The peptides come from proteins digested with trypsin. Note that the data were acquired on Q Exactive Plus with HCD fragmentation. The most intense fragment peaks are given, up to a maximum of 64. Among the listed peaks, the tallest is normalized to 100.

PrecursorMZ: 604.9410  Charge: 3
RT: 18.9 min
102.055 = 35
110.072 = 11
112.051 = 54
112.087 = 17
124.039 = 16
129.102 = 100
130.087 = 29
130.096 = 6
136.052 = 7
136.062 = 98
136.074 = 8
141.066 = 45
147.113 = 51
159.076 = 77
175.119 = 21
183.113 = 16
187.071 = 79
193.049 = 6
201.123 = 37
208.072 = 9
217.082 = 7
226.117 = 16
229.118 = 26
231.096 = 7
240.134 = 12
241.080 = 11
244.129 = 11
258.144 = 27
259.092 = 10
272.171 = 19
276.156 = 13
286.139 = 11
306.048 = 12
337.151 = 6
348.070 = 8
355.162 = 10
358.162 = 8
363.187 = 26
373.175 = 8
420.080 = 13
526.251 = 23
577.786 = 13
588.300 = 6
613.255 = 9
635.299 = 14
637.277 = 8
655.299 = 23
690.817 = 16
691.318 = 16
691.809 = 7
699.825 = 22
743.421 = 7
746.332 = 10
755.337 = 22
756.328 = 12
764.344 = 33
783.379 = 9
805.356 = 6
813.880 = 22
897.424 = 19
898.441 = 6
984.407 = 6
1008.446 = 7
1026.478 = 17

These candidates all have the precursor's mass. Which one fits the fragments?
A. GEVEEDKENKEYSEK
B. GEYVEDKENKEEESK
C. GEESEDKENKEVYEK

A. Looking at matched b and y ions, we get 15 for A, 4 for B and 4 for C.

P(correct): 0.99
Peak identities: imm. E at 102.055; y1-H2O at 129.102; y1-NH3 at 130.087; imm. Y at 136.074; y1 at 147.113; a2 at 159.076; b2 at 187.071; internal EV-CO at 201.123; internal SE at 217.082; internal EV at 229.118; internal EE-CO at 231.096; internal EE-H2O at 241.080; internal DK at 244.129; a3 at 258.144; internal EE at 259.092; y2 at 276.156; b3 at 286.139; internal EVE at 358.162; y3 at 363.187; y4 at 526.251; y9(2+) at 577.786; y10(2+) at 635.299; y5-H2O at 637.277; y5 at 655.299; y11-H2O(2+) at 690.817; y11-NH3(2+) at 691.318; y11(2+) at 699.825; y12-H2O(2+) at 755.337; y12(2+) at 764.344; y6 at 783.379; y13-NH3(2+) at 805.356; y13(2+) at 813.880; y7 at 897.424; y8-H2O at 1008.446; y8 at 1026.478